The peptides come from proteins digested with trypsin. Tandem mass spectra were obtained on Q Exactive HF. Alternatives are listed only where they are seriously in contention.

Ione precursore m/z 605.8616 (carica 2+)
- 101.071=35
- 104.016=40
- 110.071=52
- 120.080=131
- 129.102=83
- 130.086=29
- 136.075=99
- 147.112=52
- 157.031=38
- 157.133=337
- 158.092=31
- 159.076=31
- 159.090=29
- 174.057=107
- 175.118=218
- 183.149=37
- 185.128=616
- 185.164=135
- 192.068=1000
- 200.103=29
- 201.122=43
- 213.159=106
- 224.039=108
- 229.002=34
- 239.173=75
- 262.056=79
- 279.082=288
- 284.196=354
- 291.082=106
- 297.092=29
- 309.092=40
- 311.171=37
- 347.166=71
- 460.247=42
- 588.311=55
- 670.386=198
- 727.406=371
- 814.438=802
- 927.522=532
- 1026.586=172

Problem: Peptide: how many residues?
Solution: The peptide is 12 residues long.

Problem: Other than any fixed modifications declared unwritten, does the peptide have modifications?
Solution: Nope.

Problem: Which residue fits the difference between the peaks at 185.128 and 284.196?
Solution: Difference 99.068, in line with valine (V) (residue mass 99.068).

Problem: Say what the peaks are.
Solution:
157.133,a2
158.092,y1-NH3
175.118,y1
185.128,b2
185.164,int. LV-CO
201.122,int. LS
213.159,int. LV
284.196,b3
347.166,y3
460.247,y4
670.386,y6
727.406,y7
814.438,y8
927.522,y9
1026.586,y10

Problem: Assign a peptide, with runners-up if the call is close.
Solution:
* ALVLSGPLLGDR (high)